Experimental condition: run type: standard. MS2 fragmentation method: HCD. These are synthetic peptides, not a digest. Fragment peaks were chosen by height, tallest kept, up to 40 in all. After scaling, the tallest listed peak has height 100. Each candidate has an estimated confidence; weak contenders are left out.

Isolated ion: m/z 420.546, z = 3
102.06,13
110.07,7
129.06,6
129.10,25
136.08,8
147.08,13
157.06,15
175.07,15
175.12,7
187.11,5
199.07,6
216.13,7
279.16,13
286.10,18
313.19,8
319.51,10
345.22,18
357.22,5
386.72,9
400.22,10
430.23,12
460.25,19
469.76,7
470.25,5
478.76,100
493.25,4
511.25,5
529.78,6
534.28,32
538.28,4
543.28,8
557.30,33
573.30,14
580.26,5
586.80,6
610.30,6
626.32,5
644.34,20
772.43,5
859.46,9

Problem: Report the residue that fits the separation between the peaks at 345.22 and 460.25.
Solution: The difference is 115.03, which corresponds to aspartate (D), residue mass 115.03.

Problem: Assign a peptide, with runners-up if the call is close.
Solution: SSEPSKSPDGIR
Match confidence: 99%

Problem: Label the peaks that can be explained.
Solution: y1 (175.12); y3 (345.22); y4 (460.25); y5 (557.30); y5 2+ (279.16); y6 (644.34); y7 (772.43); y7 2+ (386.72); y8 (859.46); y8 2+ (430.23); y9 2+ (478.76); y9 3+ (319.51); y10 2+ (543.28); y11 2+ (586.80); b2 (175.07); y6-H2O (626.32); y9-H2O 2+ (469.76); y10-H2O 2+ (534.28); b2-H2O (157.06); b3-H2O (286.10); a2 (147.08); int. SK (216.13); int. PSK (313.19); int. PSKS (400.22); immonium E (102.06)